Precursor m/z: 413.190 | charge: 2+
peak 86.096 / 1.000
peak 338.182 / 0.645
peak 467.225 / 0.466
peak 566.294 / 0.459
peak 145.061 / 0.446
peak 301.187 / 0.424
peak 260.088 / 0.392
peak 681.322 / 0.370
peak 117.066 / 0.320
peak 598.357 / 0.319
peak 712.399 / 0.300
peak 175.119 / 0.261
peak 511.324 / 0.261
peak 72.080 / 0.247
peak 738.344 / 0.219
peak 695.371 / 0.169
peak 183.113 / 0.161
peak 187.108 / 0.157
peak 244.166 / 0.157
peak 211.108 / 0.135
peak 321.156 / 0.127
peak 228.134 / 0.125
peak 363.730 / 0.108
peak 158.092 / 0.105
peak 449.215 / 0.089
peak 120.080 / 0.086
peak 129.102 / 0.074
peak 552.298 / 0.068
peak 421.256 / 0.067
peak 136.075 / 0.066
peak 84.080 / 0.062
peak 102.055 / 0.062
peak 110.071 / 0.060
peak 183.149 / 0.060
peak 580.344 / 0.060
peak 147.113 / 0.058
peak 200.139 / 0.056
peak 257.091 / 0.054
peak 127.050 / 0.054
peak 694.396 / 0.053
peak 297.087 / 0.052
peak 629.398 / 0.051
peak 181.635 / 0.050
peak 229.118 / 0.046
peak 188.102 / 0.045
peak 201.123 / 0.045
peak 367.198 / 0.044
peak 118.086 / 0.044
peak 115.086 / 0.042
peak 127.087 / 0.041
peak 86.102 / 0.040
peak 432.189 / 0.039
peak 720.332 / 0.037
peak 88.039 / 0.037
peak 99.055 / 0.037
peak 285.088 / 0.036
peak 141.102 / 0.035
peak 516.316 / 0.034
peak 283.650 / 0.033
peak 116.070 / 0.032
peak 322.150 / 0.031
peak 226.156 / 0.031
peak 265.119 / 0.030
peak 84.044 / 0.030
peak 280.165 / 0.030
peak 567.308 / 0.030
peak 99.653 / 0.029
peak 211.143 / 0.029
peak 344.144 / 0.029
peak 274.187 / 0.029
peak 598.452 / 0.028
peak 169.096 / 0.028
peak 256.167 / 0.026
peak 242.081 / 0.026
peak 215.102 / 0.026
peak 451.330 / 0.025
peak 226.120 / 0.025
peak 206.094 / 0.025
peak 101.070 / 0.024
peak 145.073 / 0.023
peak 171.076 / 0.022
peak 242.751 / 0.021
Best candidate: SGDVEYR 99%
Mods: none | Calculated monoisotopic mass: 824.3664 Da | Neutral mass: 824.365 Da | Specificity: one end was not made by the enzyme | Order taken from the database: none
Peak labels: y1 +R = 175.119, y2 +Y = 338.182, y3 +E = 467.225, y4 +V = 566.294, y4++ = 283.650, y5 +D = 681.322, y6 +G = 738.344, b2 +SG = 145.061, b3 +D = 260.088, y1-NH3 = 158.092, y2-NH3 = 321.156, y3-H2O = 449.215, y6-H2O = 720.332, b2-H2O = 127.050, a2 = 117.066, DV-CO internal = 187.108, VE-CO internal = 201.123, VE-H2O internal = 211.108, DV internal = 215.102, VE internal = 229.118, DVE internal = 344.144, immonium V = 72.080, immonium E-H2O = 84.044, immonium D = 88.039, immonium E = 102.055, immonium Y = 136.075

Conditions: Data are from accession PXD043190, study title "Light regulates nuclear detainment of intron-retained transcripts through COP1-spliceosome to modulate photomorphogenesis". The sample was prepared from Arabidopsis thaliana. The sample: genotype: DCS2 overexpression (YFP tag); treatment: immunoprecipitation bait DCS2 (YFP tag). Proteins were cut into peptides with trypsin. Tandem mass spectra were obtained on Orbitrap Fusion by means of HCD fragmentation.